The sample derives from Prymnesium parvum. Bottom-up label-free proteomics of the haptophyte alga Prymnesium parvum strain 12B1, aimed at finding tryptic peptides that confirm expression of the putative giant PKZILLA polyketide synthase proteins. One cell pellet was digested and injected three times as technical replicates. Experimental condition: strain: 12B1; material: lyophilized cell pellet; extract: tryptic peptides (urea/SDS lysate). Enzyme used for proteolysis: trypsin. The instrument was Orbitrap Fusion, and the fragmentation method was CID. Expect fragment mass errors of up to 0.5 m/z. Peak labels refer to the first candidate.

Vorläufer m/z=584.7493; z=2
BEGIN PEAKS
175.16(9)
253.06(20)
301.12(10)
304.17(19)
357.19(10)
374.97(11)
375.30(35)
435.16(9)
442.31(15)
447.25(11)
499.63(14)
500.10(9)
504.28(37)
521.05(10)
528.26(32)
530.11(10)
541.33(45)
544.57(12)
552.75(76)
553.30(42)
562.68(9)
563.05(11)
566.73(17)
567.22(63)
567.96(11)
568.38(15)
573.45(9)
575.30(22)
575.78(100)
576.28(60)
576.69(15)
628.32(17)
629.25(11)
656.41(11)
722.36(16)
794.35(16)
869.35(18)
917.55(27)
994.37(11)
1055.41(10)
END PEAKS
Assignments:
| m/z | ion |
|---|---|
| 175.16 | y1+ |
| 304.17 | y2+ |
| 375.30 | y3+ |
| 504.28 | y4+ |
| 575.30 | y5+ |
| 722.36 | y6+ |
| 869.35 | y7+ |
| 435.16 | y7++ |
| 1055.41 | y9+ |
| 528.26 | y9++ |
| 447.25 | b4+ |
| 794.35 | b7+ |
| 994.37 | b9+ |
| 357.19 | y3-H2O+ |
| 575.78 | precursor-H2O++ |
First choice: IGEM[Oxidation]M[Oxidation]AEAER (0.99)
Modified residues: oxidation on M4 and oxidation on M5
Chemical formula: C45H77N13O19S2
Calculated mass: 1167.4900 Da
Precursor error: -5.1 ppm
Share of listed intensity explained: 39%
Bond coverage: 8 of 9
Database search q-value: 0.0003
Precursor neutral mass: 1167.484 Da
Order taken from the database: G2-E3